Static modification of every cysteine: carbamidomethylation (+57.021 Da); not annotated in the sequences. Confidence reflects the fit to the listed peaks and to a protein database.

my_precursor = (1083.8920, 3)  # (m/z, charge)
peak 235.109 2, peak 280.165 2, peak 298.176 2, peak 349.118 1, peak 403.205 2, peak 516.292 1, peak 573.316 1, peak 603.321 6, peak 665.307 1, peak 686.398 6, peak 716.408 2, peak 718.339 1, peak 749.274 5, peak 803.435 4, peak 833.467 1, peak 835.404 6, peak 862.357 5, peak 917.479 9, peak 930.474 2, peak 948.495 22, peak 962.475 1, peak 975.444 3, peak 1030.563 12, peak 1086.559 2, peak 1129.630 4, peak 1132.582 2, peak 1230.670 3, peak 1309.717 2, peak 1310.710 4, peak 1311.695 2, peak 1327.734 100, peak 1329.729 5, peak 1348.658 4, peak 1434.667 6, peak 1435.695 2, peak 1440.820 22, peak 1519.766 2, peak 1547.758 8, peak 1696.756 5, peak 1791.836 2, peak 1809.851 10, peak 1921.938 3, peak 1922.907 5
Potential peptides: {"DFPPAHGILPSSESM[Oxidation]NIIPTVLNSISLNNR": 0.99}
Modifications: oxidation on M15
Theoretical neutral mass: 3248.6500 Da
Precursor mass error: +1.3 ppm
Matched intensity: 83%
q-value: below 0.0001
Protein: HECT-type E3 ubiquitin transferase (SMACR_06263, A0A8S8ZDN5)
Position in protein: 772-801
Species: Sordaria macrospora
Stretches of unproven order: D1-H6, G7-I8, P10-S11, S12-E13, M15-N16, N28-R30
Labelled peaks: 403.205 [y_3 +NNR] | 516.292 [y_4 +L] | 603.321 [y_5 +S] | 716.408 [y_6 +I] | 803.435 [y_7 +S] | 917.479 [y_8 +N] | 1030.563 [y_9 +L] | 1129.630 [y_10 +V] | 1230.670 [y_11 +T] | 1327.734 [y_12 +P] | 1440.820 [y_13 +I] | 665.307 [b_6] | 835.404 [b_8 +GI] | 948.495 [b_9 +L] | 1132.582 [b_11 +PS] | 1348.658 [b_13 +SE] | 1435.695 [b_14 +S] | 718.339 [b_14 2+] | 1696.756 [b_16 +M[Oxidation]N] | 1809.851 [b_17 +I] | 1922.907 [b_18 +I] | 1309.717 [y_12-H2O] | 1310.710 [y_12-NH3] | 930.474 [b_9-H2O] | 1791.836 [b_17-H2O] | 235.109 [a_2] | 280.165 [LPS-H2O internal] | 298.176 [LPS internal] | 349.118 [SM[Oxidation]N internal] | 573.316 [PPAHGI internal]

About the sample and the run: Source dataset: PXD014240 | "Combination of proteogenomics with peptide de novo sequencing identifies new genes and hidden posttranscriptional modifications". Species of origin: Sordaria macrospora. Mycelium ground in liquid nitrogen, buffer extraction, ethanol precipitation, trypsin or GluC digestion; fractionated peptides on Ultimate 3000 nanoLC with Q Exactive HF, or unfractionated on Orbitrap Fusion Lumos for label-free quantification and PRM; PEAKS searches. Experimental condition: strain: R19027 (wild type); genotype: wild type; genome: PRJNA391581; material: mycelium; time: 7 days; medium: BMM liquid medium; method: trypsin digestion, pH 8. Digestion of the proteins employed trypsin.